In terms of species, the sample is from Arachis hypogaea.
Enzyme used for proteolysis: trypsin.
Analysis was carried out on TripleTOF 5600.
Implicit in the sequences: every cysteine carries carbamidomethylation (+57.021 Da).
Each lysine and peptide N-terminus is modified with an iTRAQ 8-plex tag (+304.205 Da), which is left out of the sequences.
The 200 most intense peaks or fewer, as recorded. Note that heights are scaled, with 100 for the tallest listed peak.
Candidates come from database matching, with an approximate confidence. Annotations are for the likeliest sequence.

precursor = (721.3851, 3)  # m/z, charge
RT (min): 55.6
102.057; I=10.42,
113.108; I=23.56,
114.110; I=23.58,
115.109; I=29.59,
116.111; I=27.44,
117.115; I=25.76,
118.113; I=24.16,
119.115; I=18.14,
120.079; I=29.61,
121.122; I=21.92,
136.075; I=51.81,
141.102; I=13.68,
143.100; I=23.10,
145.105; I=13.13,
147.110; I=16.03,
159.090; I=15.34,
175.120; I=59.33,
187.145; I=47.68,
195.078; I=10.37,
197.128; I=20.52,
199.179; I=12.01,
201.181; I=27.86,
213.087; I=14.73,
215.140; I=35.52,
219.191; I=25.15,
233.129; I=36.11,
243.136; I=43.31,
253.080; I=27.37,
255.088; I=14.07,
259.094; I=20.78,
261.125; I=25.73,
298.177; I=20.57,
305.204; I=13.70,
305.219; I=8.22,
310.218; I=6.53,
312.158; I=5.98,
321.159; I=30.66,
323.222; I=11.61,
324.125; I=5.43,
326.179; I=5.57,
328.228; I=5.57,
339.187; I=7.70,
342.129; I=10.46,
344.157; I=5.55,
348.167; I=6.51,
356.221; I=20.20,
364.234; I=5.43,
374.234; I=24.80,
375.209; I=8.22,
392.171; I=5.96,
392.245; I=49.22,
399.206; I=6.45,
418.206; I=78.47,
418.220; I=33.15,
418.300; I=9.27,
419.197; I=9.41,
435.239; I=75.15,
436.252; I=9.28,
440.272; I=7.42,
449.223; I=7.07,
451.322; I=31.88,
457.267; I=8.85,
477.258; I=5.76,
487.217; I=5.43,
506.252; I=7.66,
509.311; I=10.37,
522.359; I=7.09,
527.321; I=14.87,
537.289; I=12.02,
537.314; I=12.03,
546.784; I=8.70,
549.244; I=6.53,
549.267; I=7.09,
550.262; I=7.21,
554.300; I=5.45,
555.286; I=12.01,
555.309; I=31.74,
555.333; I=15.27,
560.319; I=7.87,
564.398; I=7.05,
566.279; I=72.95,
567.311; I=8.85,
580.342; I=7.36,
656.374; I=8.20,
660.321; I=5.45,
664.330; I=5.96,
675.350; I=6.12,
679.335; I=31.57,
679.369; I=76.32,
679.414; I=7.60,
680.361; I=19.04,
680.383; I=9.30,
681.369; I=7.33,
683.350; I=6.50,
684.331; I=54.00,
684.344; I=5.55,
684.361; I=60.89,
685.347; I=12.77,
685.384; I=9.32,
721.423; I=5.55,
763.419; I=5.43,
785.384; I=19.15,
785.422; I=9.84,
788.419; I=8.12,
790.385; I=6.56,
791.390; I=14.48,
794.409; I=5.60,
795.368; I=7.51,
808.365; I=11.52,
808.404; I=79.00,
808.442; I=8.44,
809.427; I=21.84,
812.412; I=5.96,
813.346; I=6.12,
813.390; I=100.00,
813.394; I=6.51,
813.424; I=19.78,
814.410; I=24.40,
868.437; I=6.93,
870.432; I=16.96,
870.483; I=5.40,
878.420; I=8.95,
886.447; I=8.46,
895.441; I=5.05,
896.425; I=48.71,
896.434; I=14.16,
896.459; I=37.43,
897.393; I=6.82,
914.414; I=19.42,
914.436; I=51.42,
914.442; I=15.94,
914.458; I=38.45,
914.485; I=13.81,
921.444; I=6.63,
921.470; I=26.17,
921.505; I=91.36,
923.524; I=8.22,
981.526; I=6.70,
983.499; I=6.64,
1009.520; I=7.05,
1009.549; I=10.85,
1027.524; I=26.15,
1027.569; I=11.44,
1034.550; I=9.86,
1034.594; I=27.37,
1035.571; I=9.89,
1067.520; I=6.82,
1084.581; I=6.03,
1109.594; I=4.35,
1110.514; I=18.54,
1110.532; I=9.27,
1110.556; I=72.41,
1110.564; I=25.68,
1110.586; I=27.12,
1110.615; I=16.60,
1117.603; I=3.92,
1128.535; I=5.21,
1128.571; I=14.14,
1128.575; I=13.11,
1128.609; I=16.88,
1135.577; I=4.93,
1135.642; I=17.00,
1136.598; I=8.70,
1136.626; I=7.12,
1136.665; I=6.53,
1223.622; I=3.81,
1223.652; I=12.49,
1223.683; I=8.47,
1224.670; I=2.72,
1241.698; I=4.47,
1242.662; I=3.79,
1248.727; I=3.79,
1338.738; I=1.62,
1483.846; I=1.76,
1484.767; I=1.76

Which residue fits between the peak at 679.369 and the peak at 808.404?
Subtraction gives 129.035, which matches the residue mass of glutamate (E) (129.043).

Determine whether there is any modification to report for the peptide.
No modification to report.

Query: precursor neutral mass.
Result 2161.133 Da; calc: (m/z − 1.00728) × 3.

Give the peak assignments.
y1 at 175.120; y3 at 435.239; y4 at 566.279; y5 at 679.369; y6 at 808.404; b1 at 392.245; b2 at 555.309; b3 at 684.361; b4 at 813.390; b5 at 914.442; b6 at 1027.524; b7 at 1128.571; y2-NH3 at 321.159; y3-NH3 at 418.206; y4-NH3 at 549.244; y6-H2O at 790.385; y6-NH3 at 791.390; y9-H2O at 1117.603; b2-H2O at 537.289; b5-H2O at 896.434; b6-H2O at 1009.520; b7-H2O at 1110.564; b8-H2O at 1223.652; a2 at 527.321; a5 at 886.447; int. ILE at 356.221; int. TILE at 457.267; immonium E at 102.057; immonium Y at 136.075; reporter at 113.108; reporter at 114.110; reporter at 115.109; reporter at 116.111; reporter at 117.115; reporter at 118.113; reporter at 119.115; reporter at 121.122

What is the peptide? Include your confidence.
SYEETLTILELMPYR
Match confidence: 99%
Also possible: none in contention

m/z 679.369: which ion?
The ion at m/z 679.369 is y5, corresponding to the last 5 residues (LMPYR), charge 1+.

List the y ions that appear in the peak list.
y1, y3, y4, y5 and y6.

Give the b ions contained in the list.
b1, b2, b3, b4, b5, b6 and b7.

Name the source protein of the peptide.
Large ribosomal subunit protein uL22c (Ahy_B06g080147, A0A444YH59), residues 124 to 138; number of other genes with the same peptide: 1.